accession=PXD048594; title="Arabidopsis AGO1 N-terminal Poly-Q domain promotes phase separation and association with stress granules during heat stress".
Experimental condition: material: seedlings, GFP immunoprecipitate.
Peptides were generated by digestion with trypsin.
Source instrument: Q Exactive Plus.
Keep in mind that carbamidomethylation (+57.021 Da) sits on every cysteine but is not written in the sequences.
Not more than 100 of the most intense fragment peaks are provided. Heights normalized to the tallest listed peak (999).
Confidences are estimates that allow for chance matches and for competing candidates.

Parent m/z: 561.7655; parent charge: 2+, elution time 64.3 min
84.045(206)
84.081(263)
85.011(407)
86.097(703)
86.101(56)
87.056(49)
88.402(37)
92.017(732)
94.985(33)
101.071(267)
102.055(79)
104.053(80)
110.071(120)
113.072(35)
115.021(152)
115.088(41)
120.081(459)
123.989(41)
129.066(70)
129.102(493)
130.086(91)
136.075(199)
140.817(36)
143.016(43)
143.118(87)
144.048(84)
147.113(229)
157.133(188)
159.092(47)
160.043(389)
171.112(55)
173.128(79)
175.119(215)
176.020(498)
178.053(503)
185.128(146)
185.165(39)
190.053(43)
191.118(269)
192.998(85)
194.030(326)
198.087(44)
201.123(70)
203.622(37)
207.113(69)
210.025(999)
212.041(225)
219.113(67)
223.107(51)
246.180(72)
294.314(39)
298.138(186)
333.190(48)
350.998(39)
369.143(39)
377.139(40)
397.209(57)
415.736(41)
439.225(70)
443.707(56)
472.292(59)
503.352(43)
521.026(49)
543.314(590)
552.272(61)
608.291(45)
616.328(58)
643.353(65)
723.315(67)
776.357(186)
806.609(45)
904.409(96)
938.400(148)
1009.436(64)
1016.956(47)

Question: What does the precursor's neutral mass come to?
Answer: Subtract 1.00728 from the m/z and multiply the result by 2: 1121.516 Da.

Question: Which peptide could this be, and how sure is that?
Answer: {"LASQDSGMWK": "99%"}

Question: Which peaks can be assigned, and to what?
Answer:
84.045,immonium Q-17
84.081,immonium K-17
86.097,immonium L/I
101.071,immonium Q
104.053,immonium M
129.102,y1-18
130.086,y1-17
147.113,y1
157.133,a2
159.092,immonium W
185.128,b2
333.190,y2
608.291,y5
723.315,y6
938.400,y8
1009.436,y9

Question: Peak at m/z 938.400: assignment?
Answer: m/z: 938.400 | Ion: y8 | Description: the last 8 residues (SQDSGMWK), charge 1+

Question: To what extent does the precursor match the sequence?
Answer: The calculated value is m/z 561.7660, and the resulting error is -1.0 ppm.